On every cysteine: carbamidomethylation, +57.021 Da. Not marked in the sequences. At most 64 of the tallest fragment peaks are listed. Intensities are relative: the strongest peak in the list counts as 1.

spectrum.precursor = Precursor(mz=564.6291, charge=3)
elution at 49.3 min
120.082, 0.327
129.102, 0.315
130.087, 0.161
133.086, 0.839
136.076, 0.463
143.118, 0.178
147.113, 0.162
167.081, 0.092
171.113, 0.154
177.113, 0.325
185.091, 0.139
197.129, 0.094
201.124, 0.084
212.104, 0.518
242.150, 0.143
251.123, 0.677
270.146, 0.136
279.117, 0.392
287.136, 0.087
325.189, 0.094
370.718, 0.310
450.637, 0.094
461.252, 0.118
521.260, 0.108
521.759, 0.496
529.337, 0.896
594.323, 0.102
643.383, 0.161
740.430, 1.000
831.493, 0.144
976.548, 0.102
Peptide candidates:
1. MFIQTETTPNPATLK	0.90
Modifications: none | Formula: C75H122N18O24S | Monoisotopic mass: 1690.8600 Da | Error: +3.2 ppm | Intensity explained: 59% | Protein match: NifU-related protein (BruAb1_0137, Q57FN4) | Location: 1-15 | Stretches of unproven order: M1-F2, I3-T8, P11-L14
Fragment ions:
* 147.113 = y1
* 529.337 = y5
* 643.383 = y6
* 740.430 = y7
* 370.718 = y7²⁺
* 279.117 = b2
* 129.102 = y1-H2O
* 130.087 = y1-NH3
* 251.123 = a2
* 212.104 = int PN
* 242.150 = int IQ
* 270.146 = int PAT
* 594.323 = int PNPATL
* 120.082 = immonium F

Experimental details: Species sampled: Brucella abortus. Sample details: strain: 104-M; material: cells. The protease here was trypsin. Acquisition was done on Q Exactive.